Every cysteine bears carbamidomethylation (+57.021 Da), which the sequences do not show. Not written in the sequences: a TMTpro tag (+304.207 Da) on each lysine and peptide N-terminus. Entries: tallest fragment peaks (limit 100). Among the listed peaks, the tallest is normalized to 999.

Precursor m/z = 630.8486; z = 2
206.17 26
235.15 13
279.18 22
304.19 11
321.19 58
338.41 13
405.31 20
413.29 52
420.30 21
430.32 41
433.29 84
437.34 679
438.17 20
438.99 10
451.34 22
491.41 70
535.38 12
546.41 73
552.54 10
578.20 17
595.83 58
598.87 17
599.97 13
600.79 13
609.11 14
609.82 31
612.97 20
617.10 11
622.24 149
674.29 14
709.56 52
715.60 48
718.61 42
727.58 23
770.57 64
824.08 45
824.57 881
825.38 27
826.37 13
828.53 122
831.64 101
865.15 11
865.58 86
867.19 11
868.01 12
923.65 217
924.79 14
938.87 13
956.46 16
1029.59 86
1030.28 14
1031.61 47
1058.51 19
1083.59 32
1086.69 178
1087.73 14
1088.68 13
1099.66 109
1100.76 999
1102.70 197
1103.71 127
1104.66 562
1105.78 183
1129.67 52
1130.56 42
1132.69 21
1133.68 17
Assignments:
824.57	b4
437.34	y3
923.65	b5
1086.69	b6
622.24	prec-18(2+)
828.53	y6
433.29	b1
546.41	b2
321.19	y2-17
709.56	b3
825.38	b4 13C
420.30	y3-17
438.17	y3 13C
1087.73	b6 13C
924.79	b5 13C
Candidate peptides:
1) QIYDVYR: 0.99
Modifications: only the fixed ones | Mass error: -0.7 ppm | Cleavages seen: 6 of 6 | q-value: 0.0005 | Termini: one end was not made by the enzyme | Residues whose order the peaks leave open: none

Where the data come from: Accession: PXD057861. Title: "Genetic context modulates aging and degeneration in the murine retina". Organism(s): Mus musculus. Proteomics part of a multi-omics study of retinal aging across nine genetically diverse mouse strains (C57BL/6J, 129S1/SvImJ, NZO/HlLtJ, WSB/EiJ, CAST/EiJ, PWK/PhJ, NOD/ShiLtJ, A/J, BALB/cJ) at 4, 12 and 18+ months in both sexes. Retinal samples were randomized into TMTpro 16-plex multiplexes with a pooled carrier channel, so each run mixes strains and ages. Protease used: trypsin. Mass spectrometer Orbitrap Eclipse, fragmentation CID. Low-resolution MS/MS; allow 0.5 m/z on fragment masses.